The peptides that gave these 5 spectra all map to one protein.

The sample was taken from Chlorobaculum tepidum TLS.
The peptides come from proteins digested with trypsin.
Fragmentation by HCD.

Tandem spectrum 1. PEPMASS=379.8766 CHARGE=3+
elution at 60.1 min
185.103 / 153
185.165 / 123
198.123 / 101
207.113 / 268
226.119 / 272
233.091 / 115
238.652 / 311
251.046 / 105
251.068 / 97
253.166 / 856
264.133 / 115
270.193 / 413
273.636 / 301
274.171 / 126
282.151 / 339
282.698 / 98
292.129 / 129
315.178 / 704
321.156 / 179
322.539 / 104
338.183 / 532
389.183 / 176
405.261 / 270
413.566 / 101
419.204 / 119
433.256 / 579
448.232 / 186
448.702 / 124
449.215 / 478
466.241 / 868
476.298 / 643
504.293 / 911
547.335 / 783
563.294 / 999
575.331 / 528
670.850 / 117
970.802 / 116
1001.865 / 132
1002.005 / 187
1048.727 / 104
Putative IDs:
* IRYAAPQYR (99%)
Assignments:
  338.183 y2
  466.241 y3
  563.294 y4
  282.151 y4++
  270.193 b2
  433.256 b3
  504.293 b4
  575.331 b5
  321.156 y2-NH3
  448.232 y3-H2O
  449.215 y3-NH3
  273.636 y4-NH3++
  253.166 b2-NH3
  405.261 a3
  476.298 a4
  547.335 a5
  198.123 internal PQ-CO
  226.119 internal PQ
  264.133 internal QY-CO
  292.129 internal QY
  389.183 internal PQY

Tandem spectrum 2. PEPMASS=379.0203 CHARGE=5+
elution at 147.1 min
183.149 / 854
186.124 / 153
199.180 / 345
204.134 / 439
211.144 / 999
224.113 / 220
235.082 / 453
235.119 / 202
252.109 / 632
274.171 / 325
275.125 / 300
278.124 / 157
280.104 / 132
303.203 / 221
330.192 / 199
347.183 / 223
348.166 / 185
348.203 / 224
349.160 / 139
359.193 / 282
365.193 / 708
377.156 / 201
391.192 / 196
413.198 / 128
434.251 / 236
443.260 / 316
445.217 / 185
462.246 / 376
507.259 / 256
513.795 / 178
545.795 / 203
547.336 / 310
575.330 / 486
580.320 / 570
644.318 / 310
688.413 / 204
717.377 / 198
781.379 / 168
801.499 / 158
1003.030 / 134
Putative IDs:
* ILNHPLIPLVHHGM(+15.99)VGK (99%)
Assignments:
  204.134 y2
  303.203 y3
  507.259 y5
  644.318 y6
  781.379 y7
  391.192 y7++
  545.795 y10++
  575.330 b5
  688.413 b6
  801.499 b7
  186.124 y2-H2O
  443.260 y5-CH4SO
  580.320 y6-CH4SO
  717.377 y7-CH4SO
  359.193 y7-CH4SO++
  513.795 y10-CH4SO++
  547.336 b10-NH3++
  199.180 a2
  348.203 internal HPL
  349.160 internal NHP
  365.193 internal LNH
  462.246 internal LNHP

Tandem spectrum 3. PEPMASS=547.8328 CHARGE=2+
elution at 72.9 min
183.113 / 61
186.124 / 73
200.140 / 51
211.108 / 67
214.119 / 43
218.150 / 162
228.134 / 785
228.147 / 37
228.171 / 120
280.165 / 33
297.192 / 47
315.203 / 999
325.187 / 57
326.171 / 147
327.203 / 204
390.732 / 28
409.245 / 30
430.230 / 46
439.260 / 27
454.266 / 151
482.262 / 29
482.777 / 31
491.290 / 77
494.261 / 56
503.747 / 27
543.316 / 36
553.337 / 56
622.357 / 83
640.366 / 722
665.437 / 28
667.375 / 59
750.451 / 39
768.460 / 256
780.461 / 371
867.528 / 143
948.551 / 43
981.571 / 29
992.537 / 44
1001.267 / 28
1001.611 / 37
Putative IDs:
* LNVKPLDPAK (99%)
Assignments:
  218.150 y2
  315.203 y3
  430.230 y4
  543.316 y5
  640.366 y6
  768.460 y7
  867.528 y8
  981.571 y9
  491.290 y9++
  228.134 b2
  327.203 b3
  665.437 b6
  780.461 b7
  390.732 b7++
  439.260 b8++
  948.551 b9
  297.192 y3-H2O
  622.357 y6-H2O
  750.451 y7-H2O
  482.777 y9-NH3++
  211.108 b2-NH3
  200.140 a2
  186.124 internal NV-CO
  214.119 internal NV
  228.171 internal VK
  326.171 internal PLD
  454.266 internal KPLD
  494.261 internal PLDPA

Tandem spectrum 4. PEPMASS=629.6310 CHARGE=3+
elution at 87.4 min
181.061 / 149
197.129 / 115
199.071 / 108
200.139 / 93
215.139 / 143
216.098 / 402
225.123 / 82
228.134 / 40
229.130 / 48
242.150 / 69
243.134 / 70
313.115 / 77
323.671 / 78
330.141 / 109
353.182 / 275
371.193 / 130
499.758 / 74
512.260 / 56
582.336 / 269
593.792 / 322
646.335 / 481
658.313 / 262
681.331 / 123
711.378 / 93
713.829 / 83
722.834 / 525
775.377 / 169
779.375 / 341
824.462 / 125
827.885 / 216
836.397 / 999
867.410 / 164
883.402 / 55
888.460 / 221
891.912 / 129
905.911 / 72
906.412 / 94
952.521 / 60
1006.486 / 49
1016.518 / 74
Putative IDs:
* SQNLEEYRWSGGAYAR (99%)
Assignments:
  681.331 y7
  867.410 y8
  512.260 y9++
  593.792 y10++
  658.313 y11++
  722.834 y12++
  779.375 y13++
  836.397 y14++
  216.098 b2
  330.141 b3
  229.130 y2-NH3
  1006.486 y9-NH3
  713.829 y12-H2O++
  827.885 y14-NH3++
  891.912 y15-NH3++
  199.071 b2-NH3
  313.115 b3-NH3
  200.139 internal NL-CO
  228.134 internal NL
Likely also present: ELQLEPM(+15.99)VQR/2 at m/z 629.83, with b2 243.134, b3 371.193, y5 646.335, y6 775.377, y7 888.460, y8 1016.518

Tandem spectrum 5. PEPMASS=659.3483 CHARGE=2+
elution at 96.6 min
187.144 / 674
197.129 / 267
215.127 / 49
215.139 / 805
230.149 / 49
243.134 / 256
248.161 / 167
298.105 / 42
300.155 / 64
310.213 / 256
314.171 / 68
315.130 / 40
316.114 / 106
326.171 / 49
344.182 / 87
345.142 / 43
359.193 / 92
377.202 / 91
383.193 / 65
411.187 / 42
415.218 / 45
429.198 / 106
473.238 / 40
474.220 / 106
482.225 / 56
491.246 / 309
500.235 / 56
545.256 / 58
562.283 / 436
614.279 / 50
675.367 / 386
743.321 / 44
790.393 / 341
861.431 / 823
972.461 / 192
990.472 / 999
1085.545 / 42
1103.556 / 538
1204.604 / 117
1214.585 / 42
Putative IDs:
* LTIEADIANETK (99%)
Assignments:
  248.161 y2
  377.202 y3
  491.246 y4
  562.283 y5
  675.367 y6
  790.393 y7
  861.431 y8
  990.472 y9
  1103.556 y10
  1204.604 y11
  215.139 b2
  230.149 y2-H2O
  359.193 y3-H2O
  473.238 y4-H2O
  474.220 y4-NH3
  545.256 y5-NH3
  972.461 y9-H2O
  1085.545 y10-H2O
  197.129 b2-H2O
  310.213 b3-H2O
  187.144 a2
  243.134 internal IE
  298.105 internal EAD-H2O
  300.155 internal ADI
  314.171 internal IEA
  315.130 internal ANE
  316.114 internal EAD
  326.171 internal TIE-H2O
  344.182 internal TIE
  345.142 internal NET
  415.218 internal TIEA
  429.198 internal IEAD

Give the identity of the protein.
Bacteriochlorophyll a protein (fmoA, Q46393).

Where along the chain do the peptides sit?
LNVKPLDPAK (53-62), LTIEADIANETK (82-93), ILNHPLIPLVHHGMVGK (287-303), IRYAAPQYR (323-331), SQNLEEYRWSGGAYAR (332-347).

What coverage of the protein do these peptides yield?
The peptides include 64 of the 366 residues of the protein (17%).